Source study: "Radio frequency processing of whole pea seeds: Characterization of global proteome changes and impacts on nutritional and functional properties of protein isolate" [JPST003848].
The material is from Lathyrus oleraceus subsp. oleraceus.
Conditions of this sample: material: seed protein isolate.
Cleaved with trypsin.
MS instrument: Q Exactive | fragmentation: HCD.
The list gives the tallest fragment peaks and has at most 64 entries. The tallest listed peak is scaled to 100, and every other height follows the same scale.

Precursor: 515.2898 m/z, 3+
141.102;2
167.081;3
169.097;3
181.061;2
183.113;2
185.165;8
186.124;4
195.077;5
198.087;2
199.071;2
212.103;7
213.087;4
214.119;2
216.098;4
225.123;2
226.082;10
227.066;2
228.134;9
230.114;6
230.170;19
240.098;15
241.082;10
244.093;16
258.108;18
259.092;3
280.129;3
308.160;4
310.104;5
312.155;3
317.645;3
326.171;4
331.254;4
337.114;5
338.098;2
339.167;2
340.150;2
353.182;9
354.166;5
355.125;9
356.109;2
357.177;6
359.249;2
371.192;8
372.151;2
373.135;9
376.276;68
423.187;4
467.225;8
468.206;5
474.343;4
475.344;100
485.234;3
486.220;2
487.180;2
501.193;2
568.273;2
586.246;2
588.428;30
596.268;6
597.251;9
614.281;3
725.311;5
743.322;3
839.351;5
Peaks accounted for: y1 +K[TMT6plex] at 376.276; y2 +V at 475.344; y3 +I at 588.428; b2 +QE at 258.108; b3 +I at 371.192; b4 +N at 485.234; b5 +E at 614.281; b6 +E at 743.322; y1-NH3 at 359.249; b2-H2O at 240.098; b2-NH3 at 241.082; b3-H2O at 353.182; b3-NH3 at 354.166; b4-H2O at 467.225; b4-NH3 at 468.206; b5-H2O at 596.268; b5-NH3 at 597.251; b6-H2O at 725.311; b7-H2O at 839.351; a2 at 230.114; internal-NV-CO at 186.124; internal-NV at 214.119; internal-NE-CO at 216.098; internal-NE-H2O at 226.082; internal-IN at 228.134; internal-NE at 244.093; internal-EE at 259.092; internal-EIN-H2O at 339.167; internal-NEE-H2O at 355.125; internal-EIN at 357.177; internal-NEE at 373.135; internal-EINE at 486.220; internal-NEEN at 487.180; whole tag at 230.170
Peptide: QEINEENVIVK[TMT6plex] 99%
Mods: a TMT 6/10/11-plex tag on K11 | Formula: C64[13C]4H115N16[15N]O23 | Precursor mass error: +1.3 ppm | Intensity explained: 81% | Precursor neutral mass: 1542.848 Da | Residues the ladder does not order: Q1-E2, N7-V8